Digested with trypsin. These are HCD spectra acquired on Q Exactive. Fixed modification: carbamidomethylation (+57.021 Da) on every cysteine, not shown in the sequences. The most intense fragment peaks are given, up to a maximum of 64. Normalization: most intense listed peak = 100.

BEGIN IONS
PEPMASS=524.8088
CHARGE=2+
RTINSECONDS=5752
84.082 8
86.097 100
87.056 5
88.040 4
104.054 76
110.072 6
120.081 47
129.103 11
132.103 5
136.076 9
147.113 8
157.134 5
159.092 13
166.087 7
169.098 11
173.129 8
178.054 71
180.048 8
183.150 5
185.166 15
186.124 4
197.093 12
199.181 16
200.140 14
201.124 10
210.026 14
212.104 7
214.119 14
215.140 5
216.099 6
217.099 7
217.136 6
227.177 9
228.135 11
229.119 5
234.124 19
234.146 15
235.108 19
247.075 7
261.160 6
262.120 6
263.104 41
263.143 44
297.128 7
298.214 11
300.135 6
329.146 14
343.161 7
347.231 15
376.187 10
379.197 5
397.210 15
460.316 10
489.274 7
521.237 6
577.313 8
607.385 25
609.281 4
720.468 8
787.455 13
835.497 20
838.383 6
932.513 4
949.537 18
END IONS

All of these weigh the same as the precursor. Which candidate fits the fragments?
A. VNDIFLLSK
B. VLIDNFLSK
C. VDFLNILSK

Candidate A.

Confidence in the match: 0.99
Fragment ions: 86.097 = imm. L/I, 120.081 = imm. F, 607.385 = y5, 835.497 = y7, 949.537 = y8, 347.231 = y3, 234.146 = y2, 214.119 = b2, 329.146 = b3, 197.093 = b2-NH3, 129.103 = y1-H2O, 460.316 = y4, 376.187 = internal DIF, 84.082 = imm. K-NH3, 720.468 = y6, 147.113 = y1, 489.274 = internal DIFL, 343.161 = internal NDI, 87.056 = imm. N, 88.040 = imm. D, 186.124 = a2, 932.513 = y8-NH3